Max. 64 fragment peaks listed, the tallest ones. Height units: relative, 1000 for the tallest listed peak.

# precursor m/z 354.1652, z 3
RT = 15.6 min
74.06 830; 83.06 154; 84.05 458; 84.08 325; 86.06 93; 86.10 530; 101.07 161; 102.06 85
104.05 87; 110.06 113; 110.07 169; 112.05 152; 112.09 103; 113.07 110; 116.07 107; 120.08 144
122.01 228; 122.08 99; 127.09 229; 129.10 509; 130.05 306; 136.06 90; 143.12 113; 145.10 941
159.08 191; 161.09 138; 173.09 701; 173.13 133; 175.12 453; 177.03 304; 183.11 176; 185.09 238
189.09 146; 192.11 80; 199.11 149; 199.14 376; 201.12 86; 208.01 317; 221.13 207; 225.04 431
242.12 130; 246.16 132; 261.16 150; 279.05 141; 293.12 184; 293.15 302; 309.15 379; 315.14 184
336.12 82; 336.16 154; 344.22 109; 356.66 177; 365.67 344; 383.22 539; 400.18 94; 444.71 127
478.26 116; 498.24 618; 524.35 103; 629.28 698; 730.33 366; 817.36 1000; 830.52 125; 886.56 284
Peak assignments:
y(1) +R 175.12
y(2) +A 246.16
y(3) +H 383.22
y(3)^2+ 192.11
y(4) +D 498.24
y(5) +M 629.28
y(5)^2+ 315.14
y(6) +T 730.33
y(6)^2+ 365.67
y(7) +S 817.36
y(8)^2+ +A 444.71
b(2) +AT 173.09
y(6)-H2O^2+ 356.66
y(7)-H2O^2+ 400.18
a(2) 145.10
imm. T 74.06
imm. M 104.05
imm. H 110.07
imm. R-NH3 112.09
ID: ATASTMDHAR
Assignment confidence: 0.99
Precursor mass error: -2.8 ppm
Matched intensity: 46%
Backbone bonds with an ion: 8 of 9
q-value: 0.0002
From protein: Myelin basic protein (MBP, P02686)
Taxon: Homo sapiens
Order taken from the database: A1-T2

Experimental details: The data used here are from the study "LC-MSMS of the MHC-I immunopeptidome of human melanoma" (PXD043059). organism=Homo sapiens. The peptides were measured without protease digestion. The instrument was orbitrap.